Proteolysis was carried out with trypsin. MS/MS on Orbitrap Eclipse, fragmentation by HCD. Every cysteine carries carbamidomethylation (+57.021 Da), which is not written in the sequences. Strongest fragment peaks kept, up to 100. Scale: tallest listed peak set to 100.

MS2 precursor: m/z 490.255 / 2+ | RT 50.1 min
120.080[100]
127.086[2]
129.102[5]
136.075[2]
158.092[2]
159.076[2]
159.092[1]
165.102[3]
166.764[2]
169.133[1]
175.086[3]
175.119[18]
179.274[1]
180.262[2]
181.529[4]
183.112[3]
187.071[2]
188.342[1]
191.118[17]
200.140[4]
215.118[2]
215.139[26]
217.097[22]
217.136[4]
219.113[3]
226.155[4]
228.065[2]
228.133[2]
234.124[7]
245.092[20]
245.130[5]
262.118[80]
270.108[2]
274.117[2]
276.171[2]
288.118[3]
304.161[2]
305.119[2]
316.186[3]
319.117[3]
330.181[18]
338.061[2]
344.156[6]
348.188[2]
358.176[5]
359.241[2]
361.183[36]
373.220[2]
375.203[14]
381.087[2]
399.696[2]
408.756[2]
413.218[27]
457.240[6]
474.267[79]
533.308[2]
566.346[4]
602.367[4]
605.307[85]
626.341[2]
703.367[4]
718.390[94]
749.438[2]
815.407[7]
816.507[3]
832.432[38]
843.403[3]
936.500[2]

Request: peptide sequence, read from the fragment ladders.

Precursor: m/z 490.255; charge: 2+; neutral mass: 978.495 Da.

y series (read from the C-terminus; start 19.018, water plus a proton):
y1 175.119: +156.101 = R
y2 304.161: +129.042 = E
y3 361.183: +57.022 = G
y4 474.267: +113.084 = L/I
y5 605.307: +131.040 = M
y6 718.390: +113.083 = L/I
y7 832.432: +114.042 = N
Going from the last y ion to the whole peptide (MH+): 147.07 = F

b series read N-terminus first; origin at a proton (1.007):
b2 262.118: +261.111 = a gap that could be F + N
b3 375.203: +113.085 = L/I

Peptide match FNLMLGER; calc. mass 978.496 Da. The ladders do not distinguish L from I.

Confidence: almost certain, 99%
Assignments: imm. F 120.080, y6 718.390, y5 605.307, b2 262.118, y4 474.267, y7 832.432, y3 361.183, b2-NH3 245.092, y1 175.119, b3 375.203, a2 234.124, y7-NH3 815.407, y4-NH3 457.240, y3-NH3 344.156, LM internal 245.130, b3-NH3 358.176, NL-CO internal 200.140, LM-CO internal 217.136, NL internal 228.133, GE internal 187.071, y1-NH3 158.092, y2 304.161, GE-CO internal 159.076